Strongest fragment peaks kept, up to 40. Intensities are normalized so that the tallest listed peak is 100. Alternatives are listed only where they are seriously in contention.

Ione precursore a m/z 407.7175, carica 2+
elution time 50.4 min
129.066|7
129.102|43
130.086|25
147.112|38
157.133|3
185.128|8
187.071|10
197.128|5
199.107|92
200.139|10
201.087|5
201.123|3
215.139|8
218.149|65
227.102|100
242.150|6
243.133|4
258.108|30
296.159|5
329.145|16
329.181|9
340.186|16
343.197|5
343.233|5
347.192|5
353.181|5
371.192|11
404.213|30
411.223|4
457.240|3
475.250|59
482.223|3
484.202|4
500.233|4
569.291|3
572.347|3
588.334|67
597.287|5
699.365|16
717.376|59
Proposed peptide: PELAGEAK
Match confidence: toss-up
Alternatives: PEIAGEAK [toss-up]
The sequence fits with Ile and with Leu.
Peak identities, assuming the first:
* 227.102 = b2
* 199.107 = a2
* 588.334 = y6
* 218.149 = y2
* 475.250 = y5
* 717.376 = y7
* 129.102 = y1-H2O
* 147.112 = y1
* 404.213 = y4
* 258.108 = int AGE
* 130.086 = y1-NH3
* 340.186 = b3
* 699.365 = y7-H2O
* 329.145 = int AGEA
* 371.192 = int ELAG
* 187.071 = int GE
* 200.139 = y2-H2O
* 329.181 = y3-H2O
* 215.139 = int EL-CO
* 185.128 = int LA
* 129.066 = int AG
* 242.150 = int LAG
* 347.192 = y3
* 201.087 = int EA
* 597.287 = b6
* 243.133 = int EL
* 411.223 = b4
* 157.133 = int LA-CO
* 201.123 = y2-NH3
* 569.291 = a6
* 457.240 = y5-H2O

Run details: Origin (species): Marchantia polymorpha. Digested with trypsin. The spectra come from Orbitrap Exploris 480, and fragmentation was by HCD.